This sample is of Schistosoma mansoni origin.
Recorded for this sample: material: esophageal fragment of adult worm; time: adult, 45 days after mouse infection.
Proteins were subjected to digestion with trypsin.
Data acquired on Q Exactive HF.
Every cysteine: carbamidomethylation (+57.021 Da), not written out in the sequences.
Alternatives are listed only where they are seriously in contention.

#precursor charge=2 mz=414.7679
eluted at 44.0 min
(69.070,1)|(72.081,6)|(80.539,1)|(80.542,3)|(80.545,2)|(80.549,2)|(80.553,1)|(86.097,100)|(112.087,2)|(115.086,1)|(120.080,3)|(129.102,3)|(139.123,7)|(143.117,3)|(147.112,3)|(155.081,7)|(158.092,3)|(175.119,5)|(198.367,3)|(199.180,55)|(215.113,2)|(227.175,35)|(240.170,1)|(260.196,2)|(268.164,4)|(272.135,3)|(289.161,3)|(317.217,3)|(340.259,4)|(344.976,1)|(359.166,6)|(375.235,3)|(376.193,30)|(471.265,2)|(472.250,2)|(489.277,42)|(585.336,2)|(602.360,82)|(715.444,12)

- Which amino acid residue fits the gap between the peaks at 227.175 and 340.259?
  That is a gap of 113.084, so it matches leucine or isoleucine (L/I) (residue mass 113.084).

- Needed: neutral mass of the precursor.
  In daltons, 827.521, from (m/z − 1.00728) × 2.

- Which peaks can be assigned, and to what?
  175.119 is y1 +R, 289.161 is y3 +GG, 376.193 is y4 +S, 489.277 is y5 +I, 602.360 is y6 +L, 715.444 is y7 +L, 227.175 is b2 +IL, 340.259 is b3 +L, 158.092 is y1-17, 215.113 is y2-17, 272.135 is y3-17, 359.166 is y4-17, 471.265 is y5-18, 472.250 is y5-17, 585.336 is y6-17, 199.180 is a2, 86.097 is immonium L/I, 112.087 is immonium R-17

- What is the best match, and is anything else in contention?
  ILLISGGR
How sure: firm

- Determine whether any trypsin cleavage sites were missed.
  Zero.

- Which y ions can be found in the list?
  y1, y3, y4, y5, y6 and y7.

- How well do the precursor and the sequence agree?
  The deviation from the calculated m/z of 414.7687 is -2.0 ppm.

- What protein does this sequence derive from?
  Disulfide oxidoreductase, putative (A0A3Q0KMX7), residues 252 to 259.